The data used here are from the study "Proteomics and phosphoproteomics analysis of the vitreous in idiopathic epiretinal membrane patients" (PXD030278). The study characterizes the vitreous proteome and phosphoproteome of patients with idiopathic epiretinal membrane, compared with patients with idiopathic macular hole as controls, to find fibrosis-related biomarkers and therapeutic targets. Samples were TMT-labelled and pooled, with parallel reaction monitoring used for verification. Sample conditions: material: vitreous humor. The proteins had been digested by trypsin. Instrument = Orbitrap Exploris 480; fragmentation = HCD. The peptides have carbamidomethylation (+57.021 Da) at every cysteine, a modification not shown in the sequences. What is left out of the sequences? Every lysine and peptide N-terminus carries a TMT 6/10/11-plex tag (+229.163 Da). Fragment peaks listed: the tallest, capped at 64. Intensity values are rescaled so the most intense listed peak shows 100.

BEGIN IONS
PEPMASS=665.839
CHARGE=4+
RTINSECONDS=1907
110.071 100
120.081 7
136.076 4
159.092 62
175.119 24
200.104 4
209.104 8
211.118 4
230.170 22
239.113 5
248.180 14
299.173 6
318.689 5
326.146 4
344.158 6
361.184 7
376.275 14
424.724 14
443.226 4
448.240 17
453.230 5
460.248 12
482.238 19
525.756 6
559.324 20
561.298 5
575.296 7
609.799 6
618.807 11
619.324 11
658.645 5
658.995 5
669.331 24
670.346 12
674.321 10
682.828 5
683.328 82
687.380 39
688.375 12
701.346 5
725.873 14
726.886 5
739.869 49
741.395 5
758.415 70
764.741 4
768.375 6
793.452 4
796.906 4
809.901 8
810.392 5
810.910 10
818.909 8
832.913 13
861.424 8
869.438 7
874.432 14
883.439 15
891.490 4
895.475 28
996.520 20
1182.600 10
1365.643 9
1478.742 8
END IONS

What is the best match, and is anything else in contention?
YSRPDDSVSELWTHAQVVGER
Estimated confidence: 99%

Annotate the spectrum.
{"110.071": "imm H", "136.076": "imm Y", "159.092": "imm W", "175.119": "y1+", "200.104": "internal-AQ", "209.104": "internal-HA", "211.118": "internal-TH-CO", "230.170": "cleaved tag", "239.113": "internal-TH", "299.173": "internal-AQV", "318.689": "b3++", "344.158": "y3-NH3+", "361.184": "y3+", "424.724": "b5++", "443.226": "y4-NH3+", "448.240": "y8++", "460.248": "y4+", "482.238": "b6++", "525.756": "b7++", "559.324": "y5+", "575.296": "b8++", "609.799": "b9-H2O++", "618.807": "b9++", "658.645": "b15+++", "670.346": "y6-NH3+", "674.321": "b10-H2O++", "683.328": "b10++", "687.380": "y6+", "701.346": "b16+++", "739.869": "b11++", "741.395": "y7-NH3+", "758.415": "y7+", "796.906": "y14-H2O++", "832.913": "b12++", "874.432": "b13-H2O++", "883.439": "b13++", "895.475": "y8+", "996.520": "y9+", "1182.600": "y10+", "1365.643": "b10+", "1478.742": "b11+"}

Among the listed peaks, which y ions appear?
y1, y3, y4, y5, y6, y7, y8, y9 and y10.

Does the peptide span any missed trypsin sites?
No missed cleavages.

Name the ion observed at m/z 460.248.
That's y4+ at m/z 460.248, in other words the last 4 residues (VGER), charge 1+.

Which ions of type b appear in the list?
b3, b5, b6, b7, b8, b9, b10, b11, b12, b13, b15 and b16.